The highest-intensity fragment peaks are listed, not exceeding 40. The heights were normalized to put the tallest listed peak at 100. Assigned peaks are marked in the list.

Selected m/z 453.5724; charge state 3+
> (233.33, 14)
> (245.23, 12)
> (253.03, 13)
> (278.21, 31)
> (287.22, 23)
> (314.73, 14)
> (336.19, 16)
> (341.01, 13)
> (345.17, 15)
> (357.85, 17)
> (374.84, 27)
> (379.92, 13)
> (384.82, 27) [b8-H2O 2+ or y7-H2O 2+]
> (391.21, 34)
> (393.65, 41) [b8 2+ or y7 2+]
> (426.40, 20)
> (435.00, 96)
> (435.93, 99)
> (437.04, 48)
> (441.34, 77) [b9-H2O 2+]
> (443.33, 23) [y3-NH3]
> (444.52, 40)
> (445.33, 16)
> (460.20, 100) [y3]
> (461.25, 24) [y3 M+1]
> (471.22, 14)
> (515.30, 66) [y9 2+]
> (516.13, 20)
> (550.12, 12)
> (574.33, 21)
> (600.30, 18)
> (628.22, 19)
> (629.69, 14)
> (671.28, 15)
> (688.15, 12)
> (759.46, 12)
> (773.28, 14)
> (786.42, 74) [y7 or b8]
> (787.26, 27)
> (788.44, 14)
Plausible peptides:
#1 ESLNEAAALRER (99%)
Precursor mass error: +0.3 ppm
Bonds covered: 2 of 11
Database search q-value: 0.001
Protein match: Exocyst complex component Sec10 (KP509_21G040200, A0A8T2SC84)
Position in protein: 536-547
Taxon: Ceratopteris richardii
Observed mass: 1357.695 Da
Residues whose order the peaks leave open: E1-L3, N4-L9, R10-R12

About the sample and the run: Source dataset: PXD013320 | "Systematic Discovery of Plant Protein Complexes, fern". The biological source of the sample is Ceratopteris richardii. Recorded for this sample: run type: fraction series; material: frond extract; extract: native extract, size exclusion chromatography. Digested with trypsin. The peptides were measured on Orbitrap Fusion. Fragment masses are of low resolution, good to about 0.5 m/z.